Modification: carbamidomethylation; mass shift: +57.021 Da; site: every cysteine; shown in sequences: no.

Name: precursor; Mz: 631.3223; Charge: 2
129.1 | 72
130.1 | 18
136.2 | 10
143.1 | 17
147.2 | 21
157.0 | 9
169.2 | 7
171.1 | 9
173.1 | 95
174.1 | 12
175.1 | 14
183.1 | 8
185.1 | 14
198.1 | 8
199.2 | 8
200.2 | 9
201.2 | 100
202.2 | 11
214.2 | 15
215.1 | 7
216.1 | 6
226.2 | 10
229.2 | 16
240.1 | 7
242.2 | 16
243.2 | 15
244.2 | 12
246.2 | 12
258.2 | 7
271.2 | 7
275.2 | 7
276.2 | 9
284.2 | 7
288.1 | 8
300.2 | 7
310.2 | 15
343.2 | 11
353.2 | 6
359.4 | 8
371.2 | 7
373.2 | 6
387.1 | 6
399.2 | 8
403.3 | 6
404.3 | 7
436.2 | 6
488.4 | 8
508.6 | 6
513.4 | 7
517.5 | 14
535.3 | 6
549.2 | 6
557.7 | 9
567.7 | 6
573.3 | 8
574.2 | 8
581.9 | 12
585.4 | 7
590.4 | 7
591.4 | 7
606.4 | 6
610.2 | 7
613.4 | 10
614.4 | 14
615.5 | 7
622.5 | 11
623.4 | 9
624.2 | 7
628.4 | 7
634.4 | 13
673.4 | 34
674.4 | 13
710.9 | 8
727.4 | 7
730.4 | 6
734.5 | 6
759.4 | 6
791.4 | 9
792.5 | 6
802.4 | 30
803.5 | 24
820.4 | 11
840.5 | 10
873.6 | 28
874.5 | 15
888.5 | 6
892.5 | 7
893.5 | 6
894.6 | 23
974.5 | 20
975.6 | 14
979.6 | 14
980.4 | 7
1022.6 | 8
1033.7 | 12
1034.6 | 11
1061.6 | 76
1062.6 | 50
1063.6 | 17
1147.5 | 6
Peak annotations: 175.1 is y1 +R | 246.2 is y2 +A | 359.4 is y3 +L | 488.4 is y4 +E | 673.4 is y6 +GQ | 802.4 is y7 +E | 873.6 is y8 +A | 974.5 is y9 +T | 1061.6 is y10 +S | 201.2 is b2 +TV | 288.1 is b3 +S | 229.2 is y2-NH3 | 183.1 is b2-H2O | 371.2 is b4-H2O | 628.4 is b7-H2O | 173.1 is a2 | 622.5 is parent-H2O 2+ | 674.4 is y6 13C | 874.5 is y8 13C | 975.6 is y9 13C | 1062.6 is y10 13C
Assignment: TVSTAEGQELAR - near certain
Modifications: none
Theoretical neutral mass: 1260.6310 Da
Mass error: -0.7 ppm
Matched intensity: 41%
Cleavages seen: 9 of 11
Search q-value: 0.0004
Protein: Uncharacterized protein (A0A913XRC4)
Species: Exaiptasia diaphana
Order taken from the database: T1-V2, G7-Q8

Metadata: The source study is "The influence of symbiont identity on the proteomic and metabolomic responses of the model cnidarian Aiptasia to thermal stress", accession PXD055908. Taxonomy: Exaiptasia diaphana. Recorded for this sample: material: host tissue fraction (symbionts removed). Protein cleavage by trypsin. MS/MS on Orbitrap Fusion Lumos, fragmentation by HCD. Expect fragment mass errors of up to 0.5 m/z.